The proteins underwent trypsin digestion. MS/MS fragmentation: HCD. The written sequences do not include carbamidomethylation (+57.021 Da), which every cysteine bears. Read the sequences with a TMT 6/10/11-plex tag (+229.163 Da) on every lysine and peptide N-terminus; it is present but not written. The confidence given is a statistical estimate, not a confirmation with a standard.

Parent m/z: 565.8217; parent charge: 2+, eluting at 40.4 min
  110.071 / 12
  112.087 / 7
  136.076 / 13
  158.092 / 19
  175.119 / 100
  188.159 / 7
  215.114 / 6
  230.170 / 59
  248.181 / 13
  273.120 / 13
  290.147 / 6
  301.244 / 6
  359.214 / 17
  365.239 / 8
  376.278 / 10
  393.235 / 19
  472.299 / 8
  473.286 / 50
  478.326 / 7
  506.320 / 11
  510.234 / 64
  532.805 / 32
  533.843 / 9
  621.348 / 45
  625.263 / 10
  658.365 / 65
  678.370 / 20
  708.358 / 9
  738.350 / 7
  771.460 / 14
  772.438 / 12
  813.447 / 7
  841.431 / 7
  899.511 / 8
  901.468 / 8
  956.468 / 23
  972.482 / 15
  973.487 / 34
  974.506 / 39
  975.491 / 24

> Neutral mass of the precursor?
Neutral mass = 2 × (m/z − 1.00728) = 1129.629 Da.

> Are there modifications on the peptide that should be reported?
None to report.

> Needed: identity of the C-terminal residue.
Residue: arginine (R).

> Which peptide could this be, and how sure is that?
ELADLQGR
Reliability: 0.99

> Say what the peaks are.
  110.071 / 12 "n/a"
  112.087 / 7 "imm(R-17)"
  136.076 / 13 "n/a"
  158.092 / 19 "y1-17"
  175.119 / 100 "y1"
  188.159 / 7 "n/a"
  215.114 / 6 "y2-17"
  230.170 / 59 "tag ion"
  248.181 / 13 "n/a"
  273.120 / 13 "n/a"
  290.147 / 6 "n/a"
  301.244 / 6 "n/a"
  359.214 / 17 "b1"
  365.239 / 8 "n/a"
  376.278 / 10 "n/a"
  393.235 / 19 "n/a"
  472.299 / 8 "b2"
  473.286 / 50 "y4"
  478.326 / 7 "n/a"
  506.320 / 11 "n/a"
  510.234 / 64 "n/a"
  532.805 / 32 "n/a"
  533.843 / 9 "n/a"
  621.348 / 45 "n/a"
  625.263 / 10 "n/a"
  658.365 / 65 "b4"
  678.370 / 20 "n/a"
  708.358 / 9 "n/a"
  738.350 / 7 "n/a"
  771.460 / 14 "b5"
  772.438 / 12 "y7"
  813.447 / 7 "n/a"
  841.431 / 7 "n/a"
  899.511 / 8 "b6"
  901.468 / 8 "n/a"
  956.468 / 23 "n/a"
  972.482 / 15 "n/a"
  973.487 / 34 "n/a"
  974.506 / 39 "n/a"
  975.491 / 24 "n/a"

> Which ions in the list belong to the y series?
y1, y4 and y7.

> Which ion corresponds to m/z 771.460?
At m/z 771.460: b5, corresponding to the first 5 residues (ELADL), charge 1+.

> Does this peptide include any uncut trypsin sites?
Count: 0.

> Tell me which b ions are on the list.
b1, b2, b4, b5 and b6.